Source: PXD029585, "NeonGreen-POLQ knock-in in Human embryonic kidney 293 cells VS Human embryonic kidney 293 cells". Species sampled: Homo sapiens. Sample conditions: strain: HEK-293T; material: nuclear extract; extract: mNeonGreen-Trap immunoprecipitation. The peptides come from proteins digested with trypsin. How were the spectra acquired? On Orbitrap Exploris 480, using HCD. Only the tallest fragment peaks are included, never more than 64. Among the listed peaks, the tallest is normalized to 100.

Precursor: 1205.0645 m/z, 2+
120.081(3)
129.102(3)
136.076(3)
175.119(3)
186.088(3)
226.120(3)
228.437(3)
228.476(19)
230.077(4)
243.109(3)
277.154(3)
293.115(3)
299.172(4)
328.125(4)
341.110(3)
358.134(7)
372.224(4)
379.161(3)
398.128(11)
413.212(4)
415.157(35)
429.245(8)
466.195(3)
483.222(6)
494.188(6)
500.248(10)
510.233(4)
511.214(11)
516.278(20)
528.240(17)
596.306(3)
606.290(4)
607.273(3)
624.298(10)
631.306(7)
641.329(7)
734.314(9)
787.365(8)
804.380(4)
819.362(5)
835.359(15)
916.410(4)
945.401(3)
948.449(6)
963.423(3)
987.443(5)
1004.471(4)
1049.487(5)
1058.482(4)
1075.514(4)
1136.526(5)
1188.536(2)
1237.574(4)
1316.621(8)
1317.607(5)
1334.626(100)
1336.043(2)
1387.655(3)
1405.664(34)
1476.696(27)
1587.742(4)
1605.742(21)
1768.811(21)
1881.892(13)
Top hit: DNQGILYEAAPTSTLTCDSGPQK (probable, 95%)
Theoretical neutral mass: 2408.1166 Da
Precursor error: -0.9 ppm
Protein: Serine/threonine-protein kinase VRK3 (VRK3, Q8IV63)
Order not fixed by the main ion series: D1-N2, P21-K23
Assigned peaks: y1-18 at 129.102; imm(Y) at 136.076; internal-QG at 186.088; internal-PQ at 226.120; b2 at 230.077; internal-NQ at 243.109; internal-LY at 277.154; internal-YE at 293.115; internal-QGI at 299.172; b3-17 at 341.110; b3 at 358.134; y3 at 372.224; b4-17 at 398.128; internal-NQGI at 413.212; b4 at 415.157; y4 at 429.245; a5 at 500.248; b5-18 at 510.233; b5-17 at 511.214; y5 at 516.278; b5 at 528.240; b6-17 at 624.298; y6 at 631.306; b6 at 641.329; y7 at 734.314; b7-17 at 787.365; y8 at 835.359; b8-17 at 916.410; y9 at 948.449; b9-17 at 987.443; b9 at 1004.471; y10 at 1049.487; b10-17 at 1058.482; b10 at 1075.514; y11 at 1136.526; y12 at 1237.574; y13-18 at 1316.621; y13-17 at 1317.607; y13 at 1334.626; y14-18 at 1387.655; y14 at 1405.664; y15 at 1476.696; y16-18 at 1587.742; y16 at 1605.742; y17 at 1768.811; y18 at 1881.892